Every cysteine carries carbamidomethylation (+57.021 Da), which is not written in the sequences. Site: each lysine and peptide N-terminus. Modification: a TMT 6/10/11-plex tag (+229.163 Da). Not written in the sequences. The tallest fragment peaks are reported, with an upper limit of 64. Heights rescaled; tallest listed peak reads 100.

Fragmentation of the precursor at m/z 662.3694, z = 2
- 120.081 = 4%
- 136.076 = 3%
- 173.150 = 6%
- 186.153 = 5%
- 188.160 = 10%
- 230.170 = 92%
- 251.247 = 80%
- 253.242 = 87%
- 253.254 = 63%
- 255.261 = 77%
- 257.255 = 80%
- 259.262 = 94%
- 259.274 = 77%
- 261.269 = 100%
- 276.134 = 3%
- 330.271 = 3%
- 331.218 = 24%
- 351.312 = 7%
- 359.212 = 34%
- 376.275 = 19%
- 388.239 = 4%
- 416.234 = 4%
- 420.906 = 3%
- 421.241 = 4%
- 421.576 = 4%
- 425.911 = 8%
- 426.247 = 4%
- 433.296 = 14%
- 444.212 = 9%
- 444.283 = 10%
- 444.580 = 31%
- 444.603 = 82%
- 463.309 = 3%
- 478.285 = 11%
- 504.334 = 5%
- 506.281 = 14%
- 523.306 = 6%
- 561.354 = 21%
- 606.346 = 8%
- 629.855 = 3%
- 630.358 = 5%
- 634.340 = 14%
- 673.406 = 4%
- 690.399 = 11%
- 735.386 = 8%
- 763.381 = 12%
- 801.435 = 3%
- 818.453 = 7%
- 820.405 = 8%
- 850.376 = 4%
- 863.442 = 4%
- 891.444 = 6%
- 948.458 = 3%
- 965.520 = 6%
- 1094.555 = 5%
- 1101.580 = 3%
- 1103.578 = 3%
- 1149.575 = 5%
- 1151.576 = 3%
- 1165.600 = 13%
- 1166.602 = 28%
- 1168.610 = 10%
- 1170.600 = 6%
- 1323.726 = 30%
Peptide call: EFQEGAGK
Match confidence: 99%
PTMs: only the fixed ones; Chemical formula: C53[13C]8H96N12[15N]2O18; Intensity explained: 27%; Backbone bonds with an ion: 7 of 7; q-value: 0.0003; Source protein: carnitine O-palmitoyltransferase (MGAL_10B002135, A0A8B6HC72); Taxon: Mytilus galloprovincialis
Identified fragments:
| m/z | ion |
|---|---|
| 120.081 | imm(F) |
| 230.170 | intact tag |
| 331.218 | a(1) |
| 359.212 | b(1) |
| 376.275 | y(1) |
| 433.296 | y(2) |
| 478.285 | a(2) |
| 504.334 | y(3) |
| 506.281 | b(2) |
| 561.354 | y(4) |
| 606.346 | a(3) |
| 634.340 | b(3) |
| 690.399 | y(5) |
| 735.386 | a(4) |
| 763.381 | b(4) |
| 801.435 | y(6)-NH3 |
| 818.453 | y(6) |
| 820.405 | b(5) |
| 863.442 | a(6) |
| 891.444 | b(6) |
| 948.458 | b(7) |
| 965.520 | y(7) |
| 1323.726 | precursor |

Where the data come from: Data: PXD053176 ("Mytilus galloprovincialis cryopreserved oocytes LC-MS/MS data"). The specimen is from Mytilus galloprovincialis. Sample conditions: material: oocytes; multiplexed conditions: seawater control, DMSO 1.5 M, ethylene glycol 1.5 M, each cryoprotectant with flash freezing or monitored slow freezing; fraction: 3. Protease: trypsin. Spectra were acquired on LTQ Orbitrap Elite.